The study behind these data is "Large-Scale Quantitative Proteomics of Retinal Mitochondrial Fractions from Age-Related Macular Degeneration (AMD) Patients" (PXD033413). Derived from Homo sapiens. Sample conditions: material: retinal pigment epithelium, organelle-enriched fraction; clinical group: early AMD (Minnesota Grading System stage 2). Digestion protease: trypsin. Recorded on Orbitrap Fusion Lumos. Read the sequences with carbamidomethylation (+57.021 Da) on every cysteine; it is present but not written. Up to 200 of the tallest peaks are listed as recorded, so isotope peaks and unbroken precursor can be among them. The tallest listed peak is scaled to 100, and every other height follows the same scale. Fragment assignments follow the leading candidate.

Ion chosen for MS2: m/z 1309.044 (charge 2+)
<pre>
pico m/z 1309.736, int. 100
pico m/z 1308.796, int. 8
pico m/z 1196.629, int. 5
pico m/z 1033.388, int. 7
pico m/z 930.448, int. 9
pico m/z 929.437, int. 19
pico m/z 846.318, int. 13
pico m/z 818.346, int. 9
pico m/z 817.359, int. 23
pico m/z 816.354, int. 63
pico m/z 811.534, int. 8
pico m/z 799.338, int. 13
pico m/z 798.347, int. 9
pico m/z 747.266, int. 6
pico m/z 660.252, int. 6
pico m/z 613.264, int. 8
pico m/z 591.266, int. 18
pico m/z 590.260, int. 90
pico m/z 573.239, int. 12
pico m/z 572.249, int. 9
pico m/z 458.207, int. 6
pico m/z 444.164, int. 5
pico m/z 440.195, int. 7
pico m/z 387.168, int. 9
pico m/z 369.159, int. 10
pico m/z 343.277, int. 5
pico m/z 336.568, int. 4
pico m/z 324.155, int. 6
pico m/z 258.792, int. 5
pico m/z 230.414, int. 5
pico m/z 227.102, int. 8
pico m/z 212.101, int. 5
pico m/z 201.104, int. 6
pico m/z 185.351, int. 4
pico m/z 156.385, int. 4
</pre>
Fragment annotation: 590.260 -> y6 | 816.354 -> y8 | 817.359 -> y8 isotope | 929.437 -> y9 | 591.266 -> y6 isotope | 799.338 -> y8-17 | 846.318 -> b7 | 573.239 -> y6-17 | 387.168 -> internal-PMGT | 572.249 -> y6-18 | 798.347 -> y8-18 | 930.448 -> y9 isotope | 227.102 -> internal-PE | 613.264 -> internal-PEPMGT | 660.252 -> b6 | 458.207 -> internal-PMGTA | 324.155 -> internal-PEP
Likeliest peptide: VDSDDQWGEYSCVFLPEPMGTAN
Match confidence: low, 60%
Alternative assignments: none close